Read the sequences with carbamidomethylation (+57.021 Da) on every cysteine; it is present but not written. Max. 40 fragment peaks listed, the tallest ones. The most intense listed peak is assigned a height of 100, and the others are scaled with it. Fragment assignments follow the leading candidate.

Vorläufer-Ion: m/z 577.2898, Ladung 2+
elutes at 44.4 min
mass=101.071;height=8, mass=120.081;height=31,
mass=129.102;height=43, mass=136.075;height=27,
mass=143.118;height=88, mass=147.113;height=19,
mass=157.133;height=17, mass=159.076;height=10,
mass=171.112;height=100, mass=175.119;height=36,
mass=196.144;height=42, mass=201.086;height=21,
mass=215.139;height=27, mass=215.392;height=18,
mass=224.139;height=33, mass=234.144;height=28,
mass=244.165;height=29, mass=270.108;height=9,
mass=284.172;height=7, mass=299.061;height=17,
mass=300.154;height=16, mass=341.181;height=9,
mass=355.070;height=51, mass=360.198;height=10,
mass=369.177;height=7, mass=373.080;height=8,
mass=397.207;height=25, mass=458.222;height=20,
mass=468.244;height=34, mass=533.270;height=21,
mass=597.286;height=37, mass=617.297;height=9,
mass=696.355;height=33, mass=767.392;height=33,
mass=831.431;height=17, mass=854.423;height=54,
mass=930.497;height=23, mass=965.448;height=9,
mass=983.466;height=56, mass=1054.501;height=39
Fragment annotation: 171.112 -> b2; 143.118 -> a2; 983.466 -> y9; 854.423 -> y8; 129.102 -> y1-H2O; 1054.501 -> y10; 597.286 -> y5; 468.244 -> y4; 696.355 -> y6; 767.392 -> y7; 234.144 -> y2; 136.075 -> Y immonium; 397.207 -> y3; 201.086 -> internal AE; 458.222 -> b5; 147.113 -> y1; 300.154 -> b3; 159.076 -> internal SA; 965.448 -> y9-H2O; 369.177 -> b4-H2O
Best hit: VAESAVEAYSK, confident, 99%
Mods: none
Molecular formula: C50H80N12O19
Mass error: -1.1 ppm
Share of listed intensity explained: 62%
Backbone bonds with an ion: 10 of 10
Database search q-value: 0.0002
Residues whose order the peaks leave open: none

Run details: Enzyme used for proteolysis: trypsin. Spectra were acquired on Q Exactive HF.